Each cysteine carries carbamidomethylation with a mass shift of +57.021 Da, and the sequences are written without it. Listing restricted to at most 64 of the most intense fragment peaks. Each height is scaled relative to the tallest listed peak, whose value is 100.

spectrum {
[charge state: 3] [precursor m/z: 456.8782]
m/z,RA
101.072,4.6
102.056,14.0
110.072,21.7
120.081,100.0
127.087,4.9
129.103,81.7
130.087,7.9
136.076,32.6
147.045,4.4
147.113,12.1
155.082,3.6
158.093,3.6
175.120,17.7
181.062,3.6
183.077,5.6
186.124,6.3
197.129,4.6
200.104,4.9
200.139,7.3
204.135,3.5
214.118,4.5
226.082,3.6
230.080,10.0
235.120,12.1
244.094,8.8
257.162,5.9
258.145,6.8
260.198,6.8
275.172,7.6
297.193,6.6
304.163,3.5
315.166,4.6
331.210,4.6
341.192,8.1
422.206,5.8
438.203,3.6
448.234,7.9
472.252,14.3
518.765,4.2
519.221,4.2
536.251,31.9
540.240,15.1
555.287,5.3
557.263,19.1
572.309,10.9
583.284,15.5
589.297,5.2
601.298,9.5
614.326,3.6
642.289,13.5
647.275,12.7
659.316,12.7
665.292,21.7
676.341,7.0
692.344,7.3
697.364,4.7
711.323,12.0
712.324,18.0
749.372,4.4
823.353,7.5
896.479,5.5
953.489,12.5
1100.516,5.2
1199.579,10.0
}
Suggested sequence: AKDQNFENM(+15.99)QK
Posterior probability: 0.99
Mods: oxidation on M9; Monoisotopic mass: 1367.6140 Da; Source protein: nitrate reductase (quinone) (narH, A0A144I235); Residues: 155-165; Protein's organism: Enterobacter cloacae; Measured neutral mass: 1367.613 Da; Order not fixed by the main ion series: A1-K2, Q4-N5
Interpreted peaks: 147.113 (y1 +K) | 275.172 (y2 +Q) | 422.206 (y3 +M(+15.99)) | 536.251 (y4 +N) | 665.292 (y5 +E) | 200.139 (b2 +AK) | 315.166 (b3 +D) | 557.263 (b5 +QN) | 129.103 (y1-H2O) | 130.087 (y1-NH3) | 257.162 (y2-H2O) | 258.145 (y2-NH3) | 472.252 (y4-CH4SO) | 519.221 (y4-NH3) | 601.298 (y5-CH4SO) | 647.275 (y5-H2O) | 540.240 (b5-NH3) | 101.072 (imm Q) | 102.056 (imm E) | 120.081 (imm F)

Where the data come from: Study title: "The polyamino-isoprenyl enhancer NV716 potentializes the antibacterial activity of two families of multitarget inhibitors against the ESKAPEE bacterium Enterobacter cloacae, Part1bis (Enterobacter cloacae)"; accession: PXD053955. Taxonomy: Enterobacter cloacae. Sample details: strain: ATCC 23355; material: cell lysate; extract: streptavidin enrichment of click-labelled proteins. The digesting enzyme was trypsin. The instrument was Q Exactive Plus. These are deconvoluted peaks, so an ion of higher charge, the precursor included, can appear at its 1+ m/z.